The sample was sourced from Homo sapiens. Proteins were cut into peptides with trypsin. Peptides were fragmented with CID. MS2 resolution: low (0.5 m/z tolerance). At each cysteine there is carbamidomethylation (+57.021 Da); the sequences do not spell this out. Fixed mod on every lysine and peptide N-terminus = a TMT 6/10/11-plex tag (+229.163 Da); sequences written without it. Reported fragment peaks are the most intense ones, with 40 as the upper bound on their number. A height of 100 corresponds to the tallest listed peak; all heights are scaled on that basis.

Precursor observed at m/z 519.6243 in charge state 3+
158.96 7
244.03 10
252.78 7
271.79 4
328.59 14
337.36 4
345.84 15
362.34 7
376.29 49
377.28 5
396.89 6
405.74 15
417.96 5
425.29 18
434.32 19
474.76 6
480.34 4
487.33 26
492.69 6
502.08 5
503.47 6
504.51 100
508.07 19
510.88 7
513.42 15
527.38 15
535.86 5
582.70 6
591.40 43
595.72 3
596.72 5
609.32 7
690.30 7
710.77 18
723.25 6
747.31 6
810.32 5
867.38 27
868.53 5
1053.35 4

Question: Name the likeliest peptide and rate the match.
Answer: HLENSGWQK, probability 99%

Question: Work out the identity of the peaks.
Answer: 376.29: y1+; 504.51: y2+; 252.78: y2++; 690.30: y3+; 345.84: y3++; 747.31: y4+; 417.96: y5++; 474.76: y6++; 595.72: y8++; 480.34: b2+; 609.32: b3+; 723.25: b4+; 362.34: b4++; 810.32: b5+; 405.74: b5++; 867.38: b6+; 434.32: b6++; 527.38: b7++; 591.40: b8++; 487.33: y2-NH3+; 425.29: b6-H2O++; 158.96: imm. W; 377.28: y1+ isotope; 868.53: b6+ isotope

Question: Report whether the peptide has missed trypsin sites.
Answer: Missed cleavages: none.

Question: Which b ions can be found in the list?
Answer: b2, b3, b4, b5, b6, b7 and b8.

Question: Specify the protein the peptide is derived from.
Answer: Plastin-3 (PLS3, P13797), residues 280 to 288.